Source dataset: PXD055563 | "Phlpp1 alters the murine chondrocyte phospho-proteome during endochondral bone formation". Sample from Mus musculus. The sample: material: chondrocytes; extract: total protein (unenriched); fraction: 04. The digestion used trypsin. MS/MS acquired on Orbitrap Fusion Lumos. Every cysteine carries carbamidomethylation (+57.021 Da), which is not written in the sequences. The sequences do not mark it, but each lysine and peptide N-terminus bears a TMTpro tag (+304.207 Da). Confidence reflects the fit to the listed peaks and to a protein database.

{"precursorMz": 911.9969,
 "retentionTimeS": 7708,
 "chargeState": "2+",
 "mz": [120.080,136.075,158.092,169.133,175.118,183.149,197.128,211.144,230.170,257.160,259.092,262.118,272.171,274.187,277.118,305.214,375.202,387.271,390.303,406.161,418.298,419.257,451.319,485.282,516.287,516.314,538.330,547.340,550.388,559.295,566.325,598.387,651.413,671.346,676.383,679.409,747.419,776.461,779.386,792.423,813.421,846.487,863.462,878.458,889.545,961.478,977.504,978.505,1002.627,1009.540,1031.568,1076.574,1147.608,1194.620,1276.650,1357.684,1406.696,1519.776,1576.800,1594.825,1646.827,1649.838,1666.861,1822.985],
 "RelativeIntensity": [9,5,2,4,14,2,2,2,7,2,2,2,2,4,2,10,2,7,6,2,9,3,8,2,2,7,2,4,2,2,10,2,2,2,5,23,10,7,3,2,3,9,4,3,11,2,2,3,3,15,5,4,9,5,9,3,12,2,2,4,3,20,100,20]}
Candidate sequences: {"IEEAVNAFEELVR": "high"}
Precursor mass error: -0.3 ppm
Explained intensity: 34%
Bonds covered: 11 of 12
Organism: Mus musculus
Residues the ladder does not order: F8-E9
Fragment assignments: 120.080 = immonium F | 158.092 = y1-NH3 | 175.118 = y1 | 257.160 = y2-NH3 | 274.187 = y2 | 305.214 = whole tag | 387.271 = y3 | 390.303 = a1 | 406.161 = internal-FEE | 418.298 = b1 | 516.314 = y4 | 547.340 = b2 | 676.383 = b3 | 747.419 = b4 | 792.423 = y6 | 846.487 = b5 | 863.462 = y7 | 977.504 = y8 | 1031.568 = b7 | 1076.574 = y9 | 1147.608 = y10 | 1276.650 = y11 | 1822.985 = p